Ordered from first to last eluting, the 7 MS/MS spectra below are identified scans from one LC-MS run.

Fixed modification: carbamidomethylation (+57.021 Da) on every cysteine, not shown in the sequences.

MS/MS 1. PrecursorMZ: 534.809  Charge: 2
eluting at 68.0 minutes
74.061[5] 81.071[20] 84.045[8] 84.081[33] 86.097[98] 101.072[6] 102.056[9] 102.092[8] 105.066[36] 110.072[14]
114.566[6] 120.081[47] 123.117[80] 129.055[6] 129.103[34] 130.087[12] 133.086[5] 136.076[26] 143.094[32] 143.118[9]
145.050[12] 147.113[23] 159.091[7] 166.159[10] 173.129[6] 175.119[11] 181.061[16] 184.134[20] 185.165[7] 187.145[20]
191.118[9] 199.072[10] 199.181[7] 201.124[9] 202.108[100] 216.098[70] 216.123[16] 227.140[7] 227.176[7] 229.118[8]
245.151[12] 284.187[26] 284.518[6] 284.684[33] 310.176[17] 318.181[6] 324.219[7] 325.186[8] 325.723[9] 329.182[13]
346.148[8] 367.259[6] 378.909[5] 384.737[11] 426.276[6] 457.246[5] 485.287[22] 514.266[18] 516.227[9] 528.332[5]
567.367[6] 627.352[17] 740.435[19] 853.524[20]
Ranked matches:
  SQLLLGFYK (0.99)
Molecular formula: C52H81N11O13
Matched intensity: 42%
Protein's organism: Ectocarpus siliculosus
Order taken from the database: S1-Q2
Fragment assignments:
74.061[5](?) 81.071[20](?) 84.045[8](immonium Q-17) 84.081[33](immonium K-17) 86.097[98](immonium L/I) 101.072[6](immonium Q) 102.056[9](?) 102.092[8](?) 105.066[36](?) 110.072[14](?)
114.566[6](?) 120.081[47](immonium F) 123.117[80](?) 129.055[6](?) 129.103[34](y1-18) 130.087[12](y1-17) 133.086[5](?) 136.076[26](immonium Y) 143.094[32](?) 143.118[9](?)
145.050[12](?) 147.113[23](y1) 159.091[7](?) 166.159[10](?) 173.129[6](?) 175.119[11](?) 181.061[16](?) 184.134[20](?) 185.165[7](?) 187.145[20](?)
191.118[9](?) 199.072[10](b2-17) 199.181[7](?) 201.124[9](?) 202.108[100](?) 216.098[70](b2) 216.123[16](?) 227.140[7](?) 227.176[7](?) 229.118[8](?)
245.151[12](?) 284.187[26](?) 284.518[6](?) 284.684[33](?) 310.176[17](y2) 318.181[6](internal-LGF) 324.219[7](?) 325.186[8](?) 325.723[9](?) 329.182[13](b3)
346.148[8](?) 367.259[6](?) 378.909[5](?) 384.737[11](?) 426.276[6](?) 457.246[5](y3) 485.287[22](?) 514.266[18](y4) 516.227[9](?) 528.332[5](?)
567.367[6](?) 627.352[17](y5) 740.435[19](y6) 853.524[20](y7)

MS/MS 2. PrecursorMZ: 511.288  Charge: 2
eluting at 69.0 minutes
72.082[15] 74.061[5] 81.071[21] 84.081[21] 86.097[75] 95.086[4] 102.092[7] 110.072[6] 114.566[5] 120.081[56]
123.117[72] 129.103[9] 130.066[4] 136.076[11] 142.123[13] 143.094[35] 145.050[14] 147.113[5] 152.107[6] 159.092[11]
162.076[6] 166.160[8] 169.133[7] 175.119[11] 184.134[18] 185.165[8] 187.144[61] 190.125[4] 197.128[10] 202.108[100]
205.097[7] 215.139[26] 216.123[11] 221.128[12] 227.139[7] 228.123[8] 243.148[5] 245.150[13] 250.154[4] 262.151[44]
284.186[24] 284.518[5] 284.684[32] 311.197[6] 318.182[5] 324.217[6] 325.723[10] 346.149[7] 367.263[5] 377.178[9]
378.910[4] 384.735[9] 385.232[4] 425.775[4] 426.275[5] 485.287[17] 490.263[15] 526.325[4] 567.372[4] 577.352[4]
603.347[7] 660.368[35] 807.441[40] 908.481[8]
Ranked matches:
  LTFGLLDSR (0.99)
Molecular formula: C46H76N12O14
Matched intensity: 39%
Protein's organism: Ectocarpus siliculosus
Order taken from the database: none
Fragment assignments:
72.082[15](?) 74.061[5](immonium T) 81.071[21](?) 84.081[21](?) 86.097[75](immonium L/I) 95.086[4](?) 102.092[7](?) 110.072[6](?) 114.566[5](?) 120.081[56](immonium F)
123.117[72](?) 129.103[9](?) 130.066[4](?) 136.076[11](?) 142.123[13](?) 143.094[35](?) 145.050[14](?) 147.113[5](?) 152.107[6](?) 159.092[11](?)
162.076[6](?) 166.160[8](?) 169.133[7](?) 175.119[11](y1) 184.134[18](?) 185.165[8](?) 187.144[61](a2) 190.125[4](?) 197.128[10](b2-18) 202.108[100](?)
205.097[7](?) 215.139[26](b2) 216.123[11](?) 221.128[12](?) 227.139[7](?) 228.123[8](?) 243.148[5](?) 245.150[13](?) 250.154[4](?) 262.151[44](y2)
284.186[24](?) 284.518[5](?) 284.684[32](?) 311.197[6](?) 318.182[5](internal-FGL) 324.217[6](?) 325.723[10](?) 346.149[7](?) 367.263[5](?) 377.178[9](y3)
378.910[4](?) 384.735[9](?) 385.232[4](?) 425.775[4](?) 426.275[5](?) 485.287[17](?) 490.263[15](y4) 526.325[4](?) 567.372[4](?) 577.352[4](?)
603.347[7](y5) 660.368[35](y6) 807.441[40](y7) 908.481[8](y8)

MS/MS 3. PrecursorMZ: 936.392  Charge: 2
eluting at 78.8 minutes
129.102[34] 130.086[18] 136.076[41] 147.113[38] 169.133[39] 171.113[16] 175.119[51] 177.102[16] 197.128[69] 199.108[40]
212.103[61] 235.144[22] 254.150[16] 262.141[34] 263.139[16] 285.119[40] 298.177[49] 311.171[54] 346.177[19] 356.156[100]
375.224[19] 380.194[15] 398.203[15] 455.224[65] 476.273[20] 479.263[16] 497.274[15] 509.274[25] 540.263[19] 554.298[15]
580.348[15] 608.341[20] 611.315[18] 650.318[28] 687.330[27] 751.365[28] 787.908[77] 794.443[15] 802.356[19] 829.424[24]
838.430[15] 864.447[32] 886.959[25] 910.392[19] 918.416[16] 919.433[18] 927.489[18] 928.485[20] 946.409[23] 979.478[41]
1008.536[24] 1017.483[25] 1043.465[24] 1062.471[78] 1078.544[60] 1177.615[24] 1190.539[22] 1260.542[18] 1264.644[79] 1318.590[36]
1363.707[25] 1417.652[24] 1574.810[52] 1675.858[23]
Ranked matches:
  GFTGNADM(+15.99)PYDFFMSR (0.90)
Molecular formula: C83H114N20O26S2
Matched intensity: 13%
Protein's organism: Ectocarpus siliculosus
Order taken from the database: G1-M8, P9-Y10, F13-S15
Fragment assignments:
129.102[34](?) 130.086[18](?) 136.076[41](immonium Y) 147.113[38](?) 169.133[39](?) 171.113[16](?) 175.119[51](y1) 177.102[16](a2) 197.128[69](?) 199.108[40](?)
212.103[61](?) 235.144[22](?) 254.150[16](?) 262.141[34](?) 263.139[16](?) 285.119[40](?) 298.177[49](?) 311.171[54](?) 346.177[19](?) 356.156[100](?)
375.224[19](?) 380.194[15](?) 398.203[15](?) 455.224[65](?) 476.273[20](?) 479.263[16](?) 497.274[15](?) 509.274[25](?) 540.263[19](y4) 554.298[15](?)
580.348[15](?) 608.341[20](?) 611.315[18](?) 650.318[28](?) 687.330[27](y5) 751.365[28](?) 787.908[77](?) 794.443[15](?) 802.356[19](y6) 829.424[24](?)
838.430[15](?) 864.447[32](?) 886.959[25](?) 910.392[19](?) 918.416[16](?) 919.433[18](?) 927.489[18](?) 928.485[20](?) 946.409[23](?) 979.478[41](?)
1008.536[24](?) 1017.483[25](?) 1043.465[24](?) 1062.471[78](y8) 1078.544[60](?) 1177.615[24](?) 1190.539[22](?) 1260.542[18](y10-64) 1264.644[79](?) 1318.590[36](?)
1363.707[25](?) 1417.652[24](?) 1574.810[52](?) 1675.858[23](?)

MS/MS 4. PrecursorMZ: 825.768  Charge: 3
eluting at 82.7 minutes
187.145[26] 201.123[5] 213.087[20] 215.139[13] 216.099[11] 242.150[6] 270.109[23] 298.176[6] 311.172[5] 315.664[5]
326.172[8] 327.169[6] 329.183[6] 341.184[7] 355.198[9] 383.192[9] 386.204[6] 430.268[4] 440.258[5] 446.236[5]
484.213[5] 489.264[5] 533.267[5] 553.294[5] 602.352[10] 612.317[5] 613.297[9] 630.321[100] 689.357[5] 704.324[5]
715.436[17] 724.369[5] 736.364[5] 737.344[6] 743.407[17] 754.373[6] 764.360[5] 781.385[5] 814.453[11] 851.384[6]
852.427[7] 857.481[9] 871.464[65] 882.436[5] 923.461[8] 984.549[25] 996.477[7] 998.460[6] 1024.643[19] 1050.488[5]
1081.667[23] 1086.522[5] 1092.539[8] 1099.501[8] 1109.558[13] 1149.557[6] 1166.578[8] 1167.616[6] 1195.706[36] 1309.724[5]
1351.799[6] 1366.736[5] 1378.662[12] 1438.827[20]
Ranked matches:
  NTLGPDGVQNLGPDIIGALPSGNQK (0.99)
Molecular formula: C106H175N31O37
Matched intensity: 64%
Protein's organism: Ectocarpus siliculosus
Order taken from the database: N1-T2, P5-V8, P13-D14, G17-A18, G22-K25
Fragment assignments:
187.145[26](internal-TL-28) 201.123[5](?) 213.087[20](internal-PD) 215.139[13](internal-TL) 216.099[11](b2) 242.150[6](internal-IGA) 270.109[23](internal-GPD) 298.176[6](internal-LPS) 311.172[5](b3-18) 315.664[5](y6^2)
326.172[8](internal-PDI) 327.169[6](?) 329.183[6](b3) 341.184[7](?) 355.198[9](internal-LPSG) 383.192[9](internal-LGPD) 386.204[6](b4) 430.268[4](?) 440.258[5](?) 446.236[5](y4)
484.213[5](internal-PSGNQ) 489.264[5](?) 533.267[5](y5) 553.294[5](?) 602.352[10](?) 612.317[5](y6-18) 613.297[9](y6-17) 630.321[100](y6) 689.357[5](?) 704.324[5](?)
715.436[17](?) 724.369[5](?) 736.364[5](b8-18) 737.344[6](b8-17) 743.407[17](y7) 754.373[6](b8) 764.360[5](?) 781.385[5](?) 814.453[11](?) 851.384[6](?)
852.427[7](?) 857.481[9](?) 871.464[65](y9) 882.436[5](b9) 923.461[8](?) 984.549[25](y10) 996.477[7](b10) 998.460[6](?) 1024.643[19](?) 1050.488[5](?)
1081.667[23](?) 1086.522[5](?) 1092.539[8](b11-17) 1099.501[8](?) 1109.558[13](b11) 1149.557[6](b12-17) 1166.578[8](b12) 1167.616[6](?) 1195.706[36](?) 1309.724[5](y13)
1351.799[6](?) 1366.736[5](y14) 1378.662[12](b14) 1438.827[20](?)

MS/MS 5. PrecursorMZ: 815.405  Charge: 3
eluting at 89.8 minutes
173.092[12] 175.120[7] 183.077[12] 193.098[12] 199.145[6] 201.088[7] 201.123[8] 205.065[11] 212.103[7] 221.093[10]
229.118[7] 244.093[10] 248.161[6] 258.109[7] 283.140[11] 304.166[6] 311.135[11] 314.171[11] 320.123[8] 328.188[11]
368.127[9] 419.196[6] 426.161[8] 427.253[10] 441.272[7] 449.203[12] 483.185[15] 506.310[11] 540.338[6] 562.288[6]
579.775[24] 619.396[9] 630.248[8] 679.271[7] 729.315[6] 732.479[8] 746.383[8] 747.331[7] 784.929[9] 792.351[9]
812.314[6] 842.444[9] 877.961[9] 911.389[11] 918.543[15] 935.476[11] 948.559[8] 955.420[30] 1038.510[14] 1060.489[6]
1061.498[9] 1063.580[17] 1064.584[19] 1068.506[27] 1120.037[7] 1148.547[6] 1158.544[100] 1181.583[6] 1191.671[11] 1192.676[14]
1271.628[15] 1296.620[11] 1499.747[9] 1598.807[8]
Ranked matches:
  EAGADGFVVVDLLPDEAHDFVTK (0.99)
Molecular formula: C110H166N26O37
Matched intensity: 47%
Protein's organism: Ectocarpus siliculosus
Order taken from the database: E1-A2, A4-V8, D15-A17, H18-V21, T22-K23
Fragment assignments:
173.092[12](a2) 175.120[7](?) 183.077[12](b2-18) 193.098[12](?) 199.145[6](?) 201.088[7](b2) 201.123[8](?) 205.065[11](?) 212.103[7](?) 221.093[10](?)
229.118[7](?) 244.093[10](internal-GAD) 248.161[6](y2) 258.109[7](b3) 283.140[11](?) 304.166[6](internal-GFV) 311.135[11](b4-18) 314.171[11](internal-VVD) 320.123[8](internal-DGF) 328.188[11](internal-VDL)
368.127[9](?) 419.196[6](internal-DGFV) 426.161[8](b5-18) 427.253[10](internal-VVDL) 441.272[7](internal-VDLL) 449.203[12](?) 483.185[15](b6-18) 506.310[11](?) 540.338[6](?) 562.288[6](?)
579.775[24](y10^2) 619.396[9](?) 630.248[8](b7-18) 679.271[7](?) 729.315[6](b8-18) 732.479[8](?) 746.383[8](y6) 747.331[7](b8) 784.929[9](?) 792.351[9](?)
812.314[6](?) 842.444[9](?) 877.961[9](?) 911.389[11](?) 918.543[15](?) 935.476[11](?) 948.559[8](?) 955.420[30](?) 1038.510[14](?) 1060.489[6](b11)
1061.498[9](y9) 1063.580[17](?) 1064.584[19](?) 1068.506[27](?) 1120.037[7](?) 1148.547[6](?) 1158.544[100](y10) 1181.583[6](?) 1191.671[11](?) 1192.676[14](?)
1271.628[15](y11) 1296.620[11](?) 1499.747[9](y13) 1598.807[8](y14)
Apparently also in the isolation window: GYLDIIYLDEEMR, 2+, precursor 815.40. Ions: y1 175.120, b2 221.093, b4 449.203, b5 562.288, y5 679.271, y6 792.351, y7 955.420, y8 1068.506, y9 1181.583, y10 1296.620

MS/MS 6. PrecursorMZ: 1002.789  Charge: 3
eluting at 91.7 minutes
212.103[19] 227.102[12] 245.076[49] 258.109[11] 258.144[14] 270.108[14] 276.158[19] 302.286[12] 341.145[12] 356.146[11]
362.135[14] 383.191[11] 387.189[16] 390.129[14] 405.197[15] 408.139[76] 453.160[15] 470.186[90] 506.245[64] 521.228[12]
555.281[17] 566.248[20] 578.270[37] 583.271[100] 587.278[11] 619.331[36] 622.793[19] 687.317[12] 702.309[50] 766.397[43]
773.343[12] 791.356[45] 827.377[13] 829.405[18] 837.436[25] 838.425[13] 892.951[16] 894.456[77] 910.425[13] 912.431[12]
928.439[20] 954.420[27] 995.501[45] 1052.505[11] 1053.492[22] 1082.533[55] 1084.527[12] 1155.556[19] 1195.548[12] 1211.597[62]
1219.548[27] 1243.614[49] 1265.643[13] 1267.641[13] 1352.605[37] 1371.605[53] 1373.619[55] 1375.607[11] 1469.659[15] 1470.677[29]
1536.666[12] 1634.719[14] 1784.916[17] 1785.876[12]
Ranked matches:
  NPEEIPFTSTGAEYVCESTGAFLTEEK (0.99)
Molecular formula: C131H196N30O49S
Matched intensity: 50%
Protein's organism: Ectocarpus siliculosus
Order taken from the database: N1-P2, P6-T8, S9-E13, C16-E17, E26-K27
Fragment assignments:
212.103[19](b2) 227.102[12](internal-PE) 245.076[49](?) 258.109[11](internal-GAE) 258.144[14](y2-18) 270.108[14](?) 276.158[19](y2) 302.286[12](?) 341.145[12](b3) 356.146[11](internal-PEE)
362.135[14](?) 383.191[11](?) 387.189[16](y3-18) 390.129[14](?) 405.197[15](y3) 408.139[76](?) 453.160[15](b4-17) 470.186[90](b4) 506.245[64](y4) 521.228[12](?)
555.281[17](?) 566.248[20](b5-17) 578.270[37](?) 583.271[100](b5) 587.278[11](?) 619.331[36](y5) 622.793[19](?) 687.317[12](?) 702.309[50](?) 766.397[43](y6)
773.343[12](?) 791.356[45](?) 827.377[13](?) 829.405[18](?) 837.436[25](y7) 838.425[13](?) 892.951[16](?) 894.456[77](y8) 910.425[13](b8-18) 912.431[12](?)
928.439[20](b8) 954.420[27](?) 995.501[45](y9) 1052.505[11](?) 1053.492[22](?) 1082.533[55](y10) 1084.527[12](?) 1155.556[19](?) 1195.548[12](?) 1211.597[62](?)
1219.548[27](?) 1243.614[49](?) 1265.643[13](?) 1267.641[13](?) 1352.605[37](?) 1371.605[53](y12) 1373.619[55](b13) 1375.607[11](?) 1469.659[15](?) 1470.677[29](y13)
1536.666[12](?) 1634.719[14](?) 1784.916[17](?) 1785.876[12](?)

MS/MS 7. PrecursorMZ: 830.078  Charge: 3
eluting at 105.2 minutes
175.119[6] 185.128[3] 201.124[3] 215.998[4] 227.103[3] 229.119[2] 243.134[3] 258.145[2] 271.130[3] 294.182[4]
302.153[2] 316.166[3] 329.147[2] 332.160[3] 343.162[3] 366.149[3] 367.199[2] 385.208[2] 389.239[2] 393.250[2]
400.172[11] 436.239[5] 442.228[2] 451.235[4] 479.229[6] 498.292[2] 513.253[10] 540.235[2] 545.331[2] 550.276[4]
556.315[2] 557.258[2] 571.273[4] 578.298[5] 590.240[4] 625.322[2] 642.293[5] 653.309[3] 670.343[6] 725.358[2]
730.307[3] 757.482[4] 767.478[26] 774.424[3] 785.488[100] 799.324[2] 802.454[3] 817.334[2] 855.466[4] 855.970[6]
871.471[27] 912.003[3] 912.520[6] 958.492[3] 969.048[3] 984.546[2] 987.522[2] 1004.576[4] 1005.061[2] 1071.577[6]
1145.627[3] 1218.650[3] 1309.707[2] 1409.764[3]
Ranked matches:
  VDIDNLPETFDGTSIPAFYVFK (0.90)
Molecular formula: C117H170N24O36
Matched intensity: 18%
Protein's organism: Ectocarpus siliculosus
Order taken from the database: V1-N5, P7-T13, A17-F18, F21-K22
Fragment assignments:
175.119[6](?) 185.128[3](?) 201.124[3](?) 215.998[4](?) 227.103[3](?) 229.119[2](?) 243.134[3](?) 258.145[2](?) 271.130[3](?) 294.182[4](y2)
302.153[2](?) 316.166[3](?) 329.147[2](?) 332.160[3](?) 343.162[3](?) 366.149[3](?) 367.199[2](?) 385.208[2](?) 389.239[2](?) 393.250[2](y3)
400.172[11](?) 436.239[5](y7^2) 442.228[2](?) 451.235[4](?) 479.229[6](?) 498.292[2](?) 513.253[10](?) 540.235[2](b5-17) 545.331[2](?) 550.276[4](?)
556.315[2](y4) 557.258[2](b5) 571.273[4](?) 578.298[5](?) 590.240[4](?) 625.322[2](?) 642.293[5](?) 653.309[3](b6-17) 670.343[6](b6) 725.358[2](?)
730.307[3](?) 757.482[4](?) 767.478[26](?) 774.424[3](y6) 785.488[100](?) 799.324[2](?) 802.454[3](?) 817.334[2](?) 855.466[4](?) 855.970[6](?)
871.471[27](y7) 912.003[3](?) 912.520[6](?) 958.492[3](?) 969.048[3](?) 984.546[2](y8) 987.522[2](?) 1004.576[4](?) 1005.061[2](?) 1071.577[6](y9)
1145.627[3](?) 1218.650[3](?) 1309.707[2](?) 1409.764[3](?)

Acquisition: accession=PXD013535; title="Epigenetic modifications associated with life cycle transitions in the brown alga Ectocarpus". Source species: Ectocarpus siliculosus. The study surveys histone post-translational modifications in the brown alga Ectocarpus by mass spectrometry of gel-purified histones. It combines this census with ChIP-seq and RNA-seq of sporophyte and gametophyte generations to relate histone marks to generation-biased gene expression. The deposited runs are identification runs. Sample details: strain: Ec32; material: histones from isolated nuclei; extract: acid-extracted histones, SDS-PAGE gel band, protease digest. Peptides were produced with trypsin as the protease. Instrument: Q Exactive HF-X, HCD.